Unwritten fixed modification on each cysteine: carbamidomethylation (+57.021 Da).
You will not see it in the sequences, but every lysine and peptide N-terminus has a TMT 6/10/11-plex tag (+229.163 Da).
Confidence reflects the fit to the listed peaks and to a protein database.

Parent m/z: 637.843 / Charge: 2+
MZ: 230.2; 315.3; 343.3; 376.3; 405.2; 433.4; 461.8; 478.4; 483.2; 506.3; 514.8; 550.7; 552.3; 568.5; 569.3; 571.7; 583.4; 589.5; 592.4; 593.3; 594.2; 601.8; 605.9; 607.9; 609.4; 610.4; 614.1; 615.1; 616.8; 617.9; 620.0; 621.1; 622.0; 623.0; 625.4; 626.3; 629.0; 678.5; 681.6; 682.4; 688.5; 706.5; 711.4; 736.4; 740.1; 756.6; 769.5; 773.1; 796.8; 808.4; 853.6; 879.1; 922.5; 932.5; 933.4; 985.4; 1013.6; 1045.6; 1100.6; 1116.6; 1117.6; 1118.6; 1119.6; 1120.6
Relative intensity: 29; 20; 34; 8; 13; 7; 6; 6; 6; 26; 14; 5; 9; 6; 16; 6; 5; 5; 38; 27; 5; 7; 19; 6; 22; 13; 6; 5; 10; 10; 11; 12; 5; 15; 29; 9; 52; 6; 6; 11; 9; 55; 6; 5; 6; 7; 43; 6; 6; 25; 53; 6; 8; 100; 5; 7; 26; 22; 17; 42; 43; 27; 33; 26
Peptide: LYSLFCSR
Reliability: very high, 99%
Calculated monoisotopic mass: 1273.6692 Da; Explained intensity: 44%; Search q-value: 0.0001; Protein: Phospholipase DDHD1 (DDHD1, Q8NEL9); Location: 513-520; Species: Homo sapiens; Residues the ladder does not order: none
Peak identities:
315.3 a_1
343.3 b_1
405.2 y_3-NH3
478.4 a_2
506.3 b_2
552.3 y_4-NH3
569.3 y_4
629.0 precursor-H2O++
678.5 a_4
682.4 y_5
688.5 b_4-H2O
706.5 b_4
769.5 y_6
853.6 b_5
932.5 y_7
933.4 y_7 iso1
1013.6 b_6
1100.6 b_7

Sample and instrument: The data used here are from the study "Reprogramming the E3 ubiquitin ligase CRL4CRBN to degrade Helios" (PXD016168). Sample origin: Homo sapiens. The sample: run type: fraction series; strain: Jurkat; material: cells; health: T-cell acute lymphoblastic leukemia cell line; time: 4 hours; tmt channels: vehicle (DMSO) x3, ALV1 1 µM, ALV2 1 µM; fraction: 8. The peptides come from proteins digested with trypsin. Fragmentation was carried out by CID, with Orbitrap Fusion Lumos as the instrument. Low-resolution MS/MS; allow 0.5 m/z on fragment masses.